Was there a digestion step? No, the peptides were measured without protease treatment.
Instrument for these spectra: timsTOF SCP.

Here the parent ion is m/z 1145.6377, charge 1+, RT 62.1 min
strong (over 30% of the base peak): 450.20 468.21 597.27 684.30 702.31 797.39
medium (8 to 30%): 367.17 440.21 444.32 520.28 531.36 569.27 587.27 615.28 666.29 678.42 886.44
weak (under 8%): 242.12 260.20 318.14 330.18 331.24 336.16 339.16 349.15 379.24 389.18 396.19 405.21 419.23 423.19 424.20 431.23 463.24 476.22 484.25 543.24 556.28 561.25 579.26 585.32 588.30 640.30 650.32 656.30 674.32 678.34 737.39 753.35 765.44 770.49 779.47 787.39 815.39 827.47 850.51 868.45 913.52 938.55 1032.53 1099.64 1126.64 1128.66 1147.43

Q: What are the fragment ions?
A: y2 (260.20), internal TFS-H2O (318.14), y3 (331.24), internal TFS (336.16), b4 (367.17), internal FSLA (419.23), a5 (440.21), y4 (444.32), b5-H2O (450.20), b5 (468.21), y5 (531.36), b6-H2O (597.27), b6 (615.28), a7 (674.32), y6 (678.42), b7-H2O (684.30), b7 (702.31), y7 (779.47), b8-H2O (797.39), b8 (815.39), y8 (850.51), b9 (886.44)

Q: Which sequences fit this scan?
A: (pyro)-QPSATFSLAKL
Estimated confidence: confident, 99%

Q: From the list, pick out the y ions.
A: y2, y3, y4, y5, y6, y7 and y8.